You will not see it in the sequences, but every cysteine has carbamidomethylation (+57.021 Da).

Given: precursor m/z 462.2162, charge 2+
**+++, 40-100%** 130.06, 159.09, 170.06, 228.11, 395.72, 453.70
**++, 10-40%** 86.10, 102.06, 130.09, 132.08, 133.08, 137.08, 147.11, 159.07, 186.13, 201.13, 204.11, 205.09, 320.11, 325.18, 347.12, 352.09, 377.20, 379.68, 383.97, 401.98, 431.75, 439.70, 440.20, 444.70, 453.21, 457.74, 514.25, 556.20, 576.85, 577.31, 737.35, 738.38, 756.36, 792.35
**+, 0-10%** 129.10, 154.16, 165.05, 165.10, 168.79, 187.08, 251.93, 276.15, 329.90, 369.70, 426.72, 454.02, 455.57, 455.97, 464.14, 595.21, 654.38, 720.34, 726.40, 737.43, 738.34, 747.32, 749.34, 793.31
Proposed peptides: {"WCSLTEK": "firm"}
Mods: only the fixed ones
Theoretical neutral mass: 922.4219 Da
Explained intensity: 31%
Precursor neutral mass: 922.418 Da
Order not shown by the fragments: S3-L4
Fragment ions: 147.11 (y1); 276.15 (y2); 377.20 (y3); 577.31 (y5); 737.35 (y6); 347.12 (b2); 129.10 (y1-H2O); 130.09 (y1-NH3); 453.21 (parent-H2O^2); 453.70 (parent-NH3^2); 86.10 (imm(L/I)); 102.06 (imm(E)); 159.09 (imm(W))

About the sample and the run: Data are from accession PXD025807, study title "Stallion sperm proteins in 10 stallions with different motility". Species: Equus caballus. The sample: material: spermatozoa; method: reversed-phase UHPLC, positive ESI, Q-TOF, auto MS/MS, label-free. The digest was prepared with trypsin. Fragmentation | CID.